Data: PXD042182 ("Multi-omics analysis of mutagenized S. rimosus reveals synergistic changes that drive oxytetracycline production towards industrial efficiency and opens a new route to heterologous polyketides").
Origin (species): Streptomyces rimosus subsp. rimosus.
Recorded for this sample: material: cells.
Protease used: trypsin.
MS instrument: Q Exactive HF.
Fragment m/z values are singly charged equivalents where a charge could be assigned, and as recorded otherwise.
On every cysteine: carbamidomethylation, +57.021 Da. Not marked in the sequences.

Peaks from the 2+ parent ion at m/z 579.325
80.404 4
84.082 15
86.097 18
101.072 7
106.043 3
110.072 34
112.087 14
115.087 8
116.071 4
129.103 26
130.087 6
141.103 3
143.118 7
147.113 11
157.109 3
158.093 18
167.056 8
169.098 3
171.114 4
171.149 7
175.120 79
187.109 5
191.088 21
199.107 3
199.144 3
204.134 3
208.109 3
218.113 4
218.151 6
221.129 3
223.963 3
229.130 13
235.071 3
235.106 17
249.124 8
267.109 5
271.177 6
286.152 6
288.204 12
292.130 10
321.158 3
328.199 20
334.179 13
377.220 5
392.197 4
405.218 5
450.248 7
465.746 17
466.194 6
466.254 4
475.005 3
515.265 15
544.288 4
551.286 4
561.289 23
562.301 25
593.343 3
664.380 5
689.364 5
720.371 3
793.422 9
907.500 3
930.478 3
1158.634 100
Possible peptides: {"KVHEAFLASR": 0.99}
Chemical formula: C52H84N16O14; Calculated mass: 1156.6353 Da; Explained intensity: 31%; Protein match: Chorismate dehydratase (mqnA, A0ABY3Z4N8); Position in protein: 196-205; Neutral mass: 1156.635 Da; Stretches of unproven order: K1-V2, F6-S9
Ions assigned:
m/z 175.120: y1
m/z 110.072: imm(H)
m/z 86.097: imm(L/I)
m/z 158.093: y1-NH3
m/z 465.746: y8(2+)
m/z 84.082: imm(K-NH3)
m/z 112.087: imm(R-NH3)
m/z 793.422: y7
m/z 664.380: y6
m/z 157.109: y1-H2O
m/z 930.478: y8
m/z 593.343: y5